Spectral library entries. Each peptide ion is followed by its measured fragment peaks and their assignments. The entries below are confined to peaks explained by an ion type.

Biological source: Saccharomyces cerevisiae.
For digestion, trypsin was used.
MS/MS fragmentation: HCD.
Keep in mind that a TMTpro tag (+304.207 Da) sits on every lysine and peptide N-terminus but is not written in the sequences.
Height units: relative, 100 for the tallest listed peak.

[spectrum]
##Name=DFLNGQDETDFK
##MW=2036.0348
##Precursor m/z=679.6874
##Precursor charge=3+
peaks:
(120.080, 17) <immonium F>
(172.071, 7) <internal-NG>
(186.087, 7) <internal-GQ>
(217.081, 11) <internal-TD>
(227.065, 5) <internal-DE-H2O>
(244.092, 5) <internal-QD>
(245.076, 17) <internal-DE>
(301.113, 7) <internal-GQD>
(305.214, 14) <tag ion>
(415.156, 5) <internal-NGQD>
(420.241, 40) <b_1>
(433.309, 6) <y_1-H2O>
(451.319, 88) <y_1>
(539.315, 14) <a_2>
(567.309, 100) <b_2>
(598.388, 67) <y_2>
(652.398, 14) <a_3>
(695.405, 5) <y_3-H2O>
(713.415, 47) <y_3>
(766.441, 7) <a_4>
(794.436, 47) <b_4>
(814.462, 33) <y_4>
(833.446, 5) <b_5-H2O>
(851.457, 21) <b_5>
(925.494, 8) <y_5-H2O>
(943.504, 8) <y_5>
(951.520, 4) <a_6>
(962.489, 6) <b_6-NH3>
(979.515, 14) <b_6>
(1058.533, 9) <y_6>
(1077.518, 8) <b_7-NH3>
(1094.542, 11) <b_7>
Certainty: 99%

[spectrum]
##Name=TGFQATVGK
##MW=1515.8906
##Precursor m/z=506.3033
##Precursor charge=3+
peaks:
(120.080, 35) <immonium F>
(157.097, 4) <internal-VG>
(276.133, 2) <internal-FQ>
(305.214, 8) <tag ion>
(406.262, 7) <b_1>
(451.320, 27) <y_1>
(463.283, 50) <b_2>
(508.341, 100) <y_2>
(582.357, 11) <a_3>
(607.409, 18) <y_3>
(610.352, 46) <b_3>
(708.457, 8) <y_4>
(710.416, 3) <a_4>
(738.410, 19) <b_4>
(779.493, 3) <y_5>
(809.447, 7) <b_5>
(892.484, 11) <b_6-H2O>
(910.494, 3) <b_6>
Certainty: 99%

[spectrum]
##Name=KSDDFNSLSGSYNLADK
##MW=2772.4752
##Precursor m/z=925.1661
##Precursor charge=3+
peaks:
(305.214, 29) <tag ion>
(451.320, 100) <y_1>
(470.293, 29) <b_3(2+)>
(527.805, 65) <b_4(2+)>
(566.347, 65) <y_2>
(637.384, 97) <y_3>
(658.360, 29) <b_6(2+)>
(692.869, 32) <b_7-H2O(2+)>
(701.876, 93) <b_7(2+)>
(749.411, 22) <b_8-H2O(2+)>
(749.914, 24) <b_8-H2O(2+) isotope>
(750.468, 54) <y_4>
(758.418, 35) <b_8(2+)>
(801.934, 29) <b_9(2+)>
(802.436, 36) <b_9(2+) isotope>
(864.512, 26) <y_5>
(864.958, 20) <b_11-H2O(2+)>
(873.961, 42) <b_11(2+)>
(946.986, 27) <b_12-NH3(2+)>
(1012.519, 12) <b_13(2+)>
(1013.017, 28) <b_13(2+) isotope>
(1027.573, 22) <y_6>
(1054.601, 23) <b_4>
(1069.053, 21) <b_14(2+)>
(1114.602, 19) <y_7>
(1258.660, 40) <y_9>
(1371.745, 17) <y_10>
Certainty: 99%

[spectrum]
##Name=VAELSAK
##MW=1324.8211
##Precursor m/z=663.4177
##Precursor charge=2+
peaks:
(305.214, 52) <tag ion>
(376.288, 39) <a_1>
(404.282, 98) <b_1>
(451.320, 79) <y_1>
(475.320, 46) <b_2>
(522.356, 40) <y_2>
(604.362, 73) <b_3>
(609.389, 73) <y_3>
(717.445, 52) <b_4>
(722.472, 58) <y_4>
(804.477, 48) <b_5>
(851.516, 35) <y_5>
(857.505, 23) <b_6-H2O>
(875.514, 30) <b_6>
(922.551, 100) <y_6>
Certainty: 99%

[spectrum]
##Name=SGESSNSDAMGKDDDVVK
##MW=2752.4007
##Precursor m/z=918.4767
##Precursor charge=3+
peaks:
(305.214, 23) <tag ion>
(392.246, 13) <b_1>
(451.320, 100) <y_1>
(550.389, 36) <y_2>
(578.311, 33) <b_3>
(649.457, 44) <y_3>
(752.376, 19) <b_5>
(764.485, 31) <y_4>
(843.474, 26) <y_10(2+)>
(879.511, 22) <y_5>
(994.544, 12) <y_6>
(1051.450, 12) <b_8-NH3>
(1068.476, 49) <b_8>
(1139.510, 19) <b_9>
(1140.519, 20) <b_9 isotope>
(1270.547, 20) <b_10>
Certainty: 99%